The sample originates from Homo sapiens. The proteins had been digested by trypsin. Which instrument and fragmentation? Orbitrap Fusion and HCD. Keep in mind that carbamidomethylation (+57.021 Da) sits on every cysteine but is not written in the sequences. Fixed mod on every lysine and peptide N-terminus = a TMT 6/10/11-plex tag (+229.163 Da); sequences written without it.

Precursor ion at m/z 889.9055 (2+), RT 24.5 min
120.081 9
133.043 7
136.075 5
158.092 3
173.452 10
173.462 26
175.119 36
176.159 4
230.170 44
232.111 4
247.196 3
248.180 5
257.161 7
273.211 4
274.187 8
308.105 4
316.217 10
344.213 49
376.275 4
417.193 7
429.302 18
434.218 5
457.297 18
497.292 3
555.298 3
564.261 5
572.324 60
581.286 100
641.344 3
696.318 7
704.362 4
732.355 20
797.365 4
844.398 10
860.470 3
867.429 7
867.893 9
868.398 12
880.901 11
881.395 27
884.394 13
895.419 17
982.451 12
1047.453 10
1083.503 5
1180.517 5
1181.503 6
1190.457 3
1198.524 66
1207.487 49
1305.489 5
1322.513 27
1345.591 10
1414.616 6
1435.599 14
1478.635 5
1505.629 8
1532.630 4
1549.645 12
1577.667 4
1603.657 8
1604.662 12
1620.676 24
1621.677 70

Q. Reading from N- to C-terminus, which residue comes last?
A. Arginine (R).

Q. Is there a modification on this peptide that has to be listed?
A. The answer is no.

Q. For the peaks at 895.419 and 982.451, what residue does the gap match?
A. The difference is 87.032, which corresponds to serine (S), residue mass 87.032.

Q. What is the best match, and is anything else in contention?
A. NIDCYSTDFCVR, secure

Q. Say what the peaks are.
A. 120.081 = immonium F, 133.043 = immonium C(cam), 136.075 = immonium Y, 158.092 = y1-NH3, 175.119 = y1, 230.170 = intact tag, 257.161 = y2-NH3, 274.187 = y2, 308.105 = internal FC, 316.217 = a1, 344.213 = b1, 417.193 = y3-NH3, 429.302 = a2, 434.218 = y3, 457.297 = b2, 555.298 = b3-NH3, 564.261 = y4-NH3, 572.324 = b3, 581.286 = y4, 696.318 = y5, 704.362 = a4, 732.355 = b4, 797.365 = y6, 867.429 = a5, 880.901 = precursor-H2O^2+, 881.395 = precursor-NH3^2+, 884.394 = y7, 895.419 = b5, 982.451 = b6, 1047.453 = y8, 1083.503 = b7, 1180.517 = b8-H2O, 1181.503 = b8-NH3, 1190.457 = y9-NH3, 1198.524 = b8, 1207.487 = y9, 1305.489 = y10-NH3, 1322.513 = y10, 1345.591 = b9, 1435.599 = y11, 1505.629 = b10

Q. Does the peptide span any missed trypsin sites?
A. No missed cleavages.

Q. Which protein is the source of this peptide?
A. Membrane-bound acylglycerophosphatidylinositol O-acyltransferase MBOAT7 (MBOAT7, Q96N66), residues 301 to 312.

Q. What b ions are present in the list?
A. b1, b2, b3, b4, b5, b6, b7, b8, b9 and b10.